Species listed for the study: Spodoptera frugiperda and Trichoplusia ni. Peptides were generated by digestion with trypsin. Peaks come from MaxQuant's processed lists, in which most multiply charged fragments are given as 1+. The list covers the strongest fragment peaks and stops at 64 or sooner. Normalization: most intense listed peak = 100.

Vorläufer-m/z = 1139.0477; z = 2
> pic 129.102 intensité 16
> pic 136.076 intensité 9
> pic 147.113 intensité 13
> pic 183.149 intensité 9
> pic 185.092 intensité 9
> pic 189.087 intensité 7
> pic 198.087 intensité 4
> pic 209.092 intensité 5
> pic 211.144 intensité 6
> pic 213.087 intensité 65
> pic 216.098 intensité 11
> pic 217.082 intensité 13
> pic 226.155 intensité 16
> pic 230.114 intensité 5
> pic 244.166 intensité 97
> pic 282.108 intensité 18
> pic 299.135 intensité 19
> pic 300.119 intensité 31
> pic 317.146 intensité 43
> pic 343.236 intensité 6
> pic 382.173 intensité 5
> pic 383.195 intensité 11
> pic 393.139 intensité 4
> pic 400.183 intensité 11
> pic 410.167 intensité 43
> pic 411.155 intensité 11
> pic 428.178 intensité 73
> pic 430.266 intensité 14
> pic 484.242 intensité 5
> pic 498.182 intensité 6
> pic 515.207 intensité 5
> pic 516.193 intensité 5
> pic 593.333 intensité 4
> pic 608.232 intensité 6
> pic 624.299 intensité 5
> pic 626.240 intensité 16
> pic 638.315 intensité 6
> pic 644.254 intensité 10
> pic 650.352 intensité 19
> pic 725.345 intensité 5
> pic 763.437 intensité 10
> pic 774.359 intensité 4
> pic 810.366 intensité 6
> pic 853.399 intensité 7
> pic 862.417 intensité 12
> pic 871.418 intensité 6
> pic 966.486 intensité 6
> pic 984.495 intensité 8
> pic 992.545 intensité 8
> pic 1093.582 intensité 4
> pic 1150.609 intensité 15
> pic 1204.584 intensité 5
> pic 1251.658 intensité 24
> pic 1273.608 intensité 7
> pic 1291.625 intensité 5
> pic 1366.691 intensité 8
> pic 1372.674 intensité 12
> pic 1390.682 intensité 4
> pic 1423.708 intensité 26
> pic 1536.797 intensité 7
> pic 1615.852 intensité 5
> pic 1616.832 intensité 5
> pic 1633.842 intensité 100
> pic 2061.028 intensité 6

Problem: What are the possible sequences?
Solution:
1. SEPDSQPLGDTGTTQLGYSVPK | 99%

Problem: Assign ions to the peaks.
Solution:
y1-H2O 129.10
imm(Y) 136.08
y1 147.11
int. PL-CO 183.15
int. PD-CO 185.09
a2 189.09
int. SQ-H2O 198.09
int. PL 211.14
int. PD 213.09
int. SQ 216.10
b2 217.08
y2-H2O 226.16
int. TQ 230.11
y2 244.17
int. PDS-H2O 282.11
int. PDS 300.12
y3 343.24
int. PLGD 383.20
b4-H2O 411.16
int. PDSQ 428.18
y4 430.27
int. PLGDT 484.24
b5-H2O 498.18
b5 516.19
y5 593.33
b6-H2O 626.24
int. PDSQPL 638.32
b6 644.25
y6 650.35
y7 763.44
y9 992.55
y10 1093.58
y11 1150.61
y12 1251.66
y13 1366.69
y14 1423.71
y15 1536.80
y16-H2O 1615.85
y16-NH3 1616.83
y16 1633.84
y20 2061.03

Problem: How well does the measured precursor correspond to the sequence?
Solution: Error in ppm: 0.0 (calculated m/z 1139.0477).